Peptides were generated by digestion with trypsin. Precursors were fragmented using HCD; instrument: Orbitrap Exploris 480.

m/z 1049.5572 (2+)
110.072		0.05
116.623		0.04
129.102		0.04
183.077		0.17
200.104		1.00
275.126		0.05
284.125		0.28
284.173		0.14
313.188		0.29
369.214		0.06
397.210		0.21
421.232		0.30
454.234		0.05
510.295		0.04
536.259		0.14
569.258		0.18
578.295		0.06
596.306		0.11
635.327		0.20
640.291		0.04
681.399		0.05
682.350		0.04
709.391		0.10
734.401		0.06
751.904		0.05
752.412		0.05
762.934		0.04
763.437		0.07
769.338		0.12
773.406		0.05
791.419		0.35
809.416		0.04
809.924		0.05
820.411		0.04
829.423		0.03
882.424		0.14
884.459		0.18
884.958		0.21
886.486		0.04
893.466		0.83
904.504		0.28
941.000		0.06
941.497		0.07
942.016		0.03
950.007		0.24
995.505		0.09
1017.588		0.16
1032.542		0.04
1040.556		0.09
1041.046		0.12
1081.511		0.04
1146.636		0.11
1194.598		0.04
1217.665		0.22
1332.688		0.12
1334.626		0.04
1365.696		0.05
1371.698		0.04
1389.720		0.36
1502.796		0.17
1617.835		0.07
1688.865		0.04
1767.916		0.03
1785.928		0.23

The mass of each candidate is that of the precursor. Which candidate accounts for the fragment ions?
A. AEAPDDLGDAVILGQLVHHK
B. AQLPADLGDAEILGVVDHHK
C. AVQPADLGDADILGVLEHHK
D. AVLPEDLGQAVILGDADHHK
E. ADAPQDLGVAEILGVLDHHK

B fits best. b and y ions with a match: 3 for A, 26 for B, 2 for C, 4 for D and 3 for E.

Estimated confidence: 99%
Annotation:
| m/z | ion |
|---|---|
| 284.173 | y2 |
| 421.232 | y3 |
| 536.259 | y4 |
| 635.327 | y5 |
| 734.401 | y6 |
| 791.419 | y7 |
| 904.504 | y8 |
| 1017.588 | y9 |
| 1146.636 | y10 |
| 1217.665 | y11 |
| 1332.688 | y12 |
| 1389.720 | y13 |
| 1502.796 | y14 |
| 751.904 | y14++ |
| 1617.835 | y15 |
| 809.416 | y15++ |
| 1688.865 | y16 |
| 1785.928 | y17 |
| 893.466 | y17++ |
| 950.007 | y18++ |
| 200.104 | b2 |
| 313.188 | b3 |
| 596.306 | b6 |
| 709.391 | b7 |
| 1081.511 | b11 |
| 1194.598 | b12 |
| 129.102 | y1-H2O |
| 773.406 | y7-H2O |
| 886.486 | y8-H2O |
| 1371.698 | y13-H2O |
| 1767.916 | y17-H2O |
| 884.459 | y17-H2O++ |
| 884.958 | y17-NH3++ |
| 941.000 | y18-H2O++ |
| 941.497 | y18-NH3++ |
| 183.077 | b2-NH3 |
| 578.295 | b6-H2O |
| 681.399 | a7 |
| 1040.556 | precursor-H2O++ |
| 1041.046 | precursor-NH3++ |
| 275.126 | int HH |
| 284.125 | int PAD |
| 397.210 | int LPAD |
| 454.234 | int PADLG |
| 569.258 | int PADLGD |
| 110.072 | imm H |
| 752.412 | y14++ isotope |
| 809.924 | y15++ isotope |